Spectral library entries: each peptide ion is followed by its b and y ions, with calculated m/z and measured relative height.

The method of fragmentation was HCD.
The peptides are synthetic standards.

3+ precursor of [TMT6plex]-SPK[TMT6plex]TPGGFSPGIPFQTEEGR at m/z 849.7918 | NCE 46
175.119 519 y1
181.095 30 y3++
232.140 929 y2
317.202 999 b1
361.183 500 y3
386.260 749 b3++
414.255 20 b2
436.784 300 b4++
490.226 150 y4
513.821 190 b6++
542.332 430 b7++
591.273 240 y5
615.866 270 b8++
659.382 240 b9++
719.332 120 y6
736.419 150 b11++
771.513 150 b3
866.400 150 y7
872.561 100 b4
963.453 470 y8
1026.635 20 b6
1076.537 30 y9
1083.656 40 b7
1133.559 60 y10
1230.611 110 y11

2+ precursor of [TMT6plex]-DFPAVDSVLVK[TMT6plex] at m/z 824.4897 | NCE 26
345.197 659 b1
376.276 659 y1
475.344 340 y2
492.266 999 b2
578.861 40 y9++
588.428 310 y3
589.318 60 b3
652.395 80 y10++
660.355 140 b4
687.497 70 y4
759.424 280 b5
774.529 789 y5
874.451 819 b6
889.556 350 y6
961.483 110 b7
988.624 90 y7
1059.661 80 y8
1060.551 210 b8
1156.714 979 y9
1173.635 280 b9
1272.704 310 b10
1303.782 330 y10

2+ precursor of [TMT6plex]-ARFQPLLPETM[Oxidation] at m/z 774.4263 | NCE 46
166.053 999 y1
267.101 400 y2
301.207 125 b1
415.248 687 b5++
457.308 287 b2
471.790 487 b6++
493.196 75 y4
528.332 112 b7++
604.377 450 b3
732.435 287 b4
829.488 387 b5
942.572 537 b6
1055.656 150 b7

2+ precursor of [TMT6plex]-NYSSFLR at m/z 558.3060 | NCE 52
175.119 999 y1
288.203 90 y2
344.213 689 b1
435.271 40 y3
507.276 270 b2
522.303 40 y4
594.308 290 b3
609.336 30 y5
681.341 130 b4
772.399 10 y6

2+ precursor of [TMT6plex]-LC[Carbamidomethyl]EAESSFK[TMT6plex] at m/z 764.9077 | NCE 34
343.254 999 b1
376.276 809 y1
503.285 430 b2
523.344 400 y2
610.376 400 y3
632.328 709 b3
697.408 799 y4
703.365 400 b4
826.451 300 y5
832.407 629 b5
897.488 410 y6
919.439 240 b6
1006.471 200 b7
1026.531 180 y7
1153.540 110 b8
1186.561 410 y8